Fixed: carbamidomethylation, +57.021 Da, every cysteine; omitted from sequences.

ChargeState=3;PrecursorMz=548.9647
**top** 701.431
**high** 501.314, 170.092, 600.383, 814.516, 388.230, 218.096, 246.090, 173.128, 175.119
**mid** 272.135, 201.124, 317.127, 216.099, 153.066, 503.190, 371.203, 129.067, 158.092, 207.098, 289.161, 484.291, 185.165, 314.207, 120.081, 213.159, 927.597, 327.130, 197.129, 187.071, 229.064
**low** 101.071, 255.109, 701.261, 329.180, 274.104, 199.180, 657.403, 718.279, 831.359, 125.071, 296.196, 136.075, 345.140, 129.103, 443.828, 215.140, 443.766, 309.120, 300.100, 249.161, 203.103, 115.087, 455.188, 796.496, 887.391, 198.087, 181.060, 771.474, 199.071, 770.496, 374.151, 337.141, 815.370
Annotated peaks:
* 101.071 = imm Q
* 129.067 = int. AG
* 158.092 = y1-17
* 173.128 = int. TV-28
* 175.119 = y1
* 185.165 = int. VI-28
* 187.071 = int. GE
* 197.129 = int. IT-18
* 198.087 = int. SQ-18
* 201.124 = int. TV
* 213.159 = int. VI
* 215.140 = int. IT
* 216.099 = int. SQ
* 218.096 = a2
* 229.064 = b2-17
* 246.090 = b2
* 272.135 = y2-17
* 274.104 = int. GES
* 289.161 = y2
* 296.196 = int. ITV-18
* 300.100 = b3-17
* 314.207 = int. ITV
* 317.127 = b3
* 327.130 = int. ESQ-18
* 329.180 = int. SQL
* 345.140 = int. ESQ
* 371.203 = y3-17
* 374.151 = b4
* 388.230 = y3
* 484.291 = y4-17
* 501.314 = y4
* 503.190 = b5
* 600.383 = y5
* 701.261 = b7-17
* 701.431 = y6
* 718.279 = b7
* 796.496 = y7-18
* 814.516 = y7
* 831.359 = b8
* 927.597 = y8
Call: NMAGESQLITVIVNR (99%)
Modified residues: none
Formula: C69H121N21O23S
Calculated monoisotopic mass: 1643.8665 Da
Error: +3.5 ppm
Explained intensity: 83%
Bond coverage: 12 of 14
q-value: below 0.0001
Protein: P-II family nitrogen regulator (TPHV1_70038, A0A0B7H1R9)
Location: 99-113
Neutral mass: 1643.872 Da
Order not fixed by the main ion series: N1-M2, S6-Q7

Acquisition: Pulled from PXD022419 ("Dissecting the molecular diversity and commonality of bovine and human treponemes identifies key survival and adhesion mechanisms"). Recorded for this sample: material: cell pellet. Proteins were proteolysed with trypsin. Tandem mass spectra were obtained on Q Exactive.